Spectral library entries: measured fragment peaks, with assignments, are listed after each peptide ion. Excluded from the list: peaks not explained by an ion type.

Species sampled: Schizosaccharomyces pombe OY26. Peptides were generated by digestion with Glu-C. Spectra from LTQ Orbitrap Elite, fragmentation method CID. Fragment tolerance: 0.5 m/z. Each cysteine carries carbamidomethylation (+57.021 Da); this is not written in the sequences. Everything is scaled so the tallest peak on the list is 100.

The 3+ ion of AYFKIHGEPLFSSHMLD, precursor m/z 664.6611
235.1:10 "b2+"
474.0:34 "b8++"
515.2:13 "y4+"
522.3:16 "b9++"
524.1:43 "y9++"
539.2:100 "b14+++"
578.9:20 "b10++"
583.1:61 "b15+++"
602.2:9 "y5+"
620.5:43 "b16+++"
689.4:19 "y6+"
739.4:14 "b13++"
760.6:10 "b6+"
806.4:14 "y14++"
808.3:80 "b14++"
836.4:49 "y7+"
837.5:19 "y7+ iso1"
946.4:51 "b8+"
947.5:23 "b8+ iso1"
1046.5:21 "y9+"
1047.5:13 "y9+ iso1"
Match confidence: near certain

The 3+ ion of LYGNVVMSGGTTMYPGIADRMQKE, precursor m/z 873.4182
530.3:10 "b5-NH3+"
531.4:3 "b5-NH3+ iso1"
547.3:8 "b5+"
548.2:3 "b5+ iso1"
629.3:8 "b6-NH3+"
630.5:3 "b6-NH3+ iso1"
691.4:6 "y5+"
692.4:3 "y5+ iso1"
877.5:6 "y7+"
878.4:8 "y16++"
1027.7:7 "y19-H2O++"
1143.0:6 "y21++"
1144.7:26 "y10+"
1145.6:17 "y10+ iso1"
1172.2:100 "b22++"
1307.6:8 "y11+"
Match confidence: near certain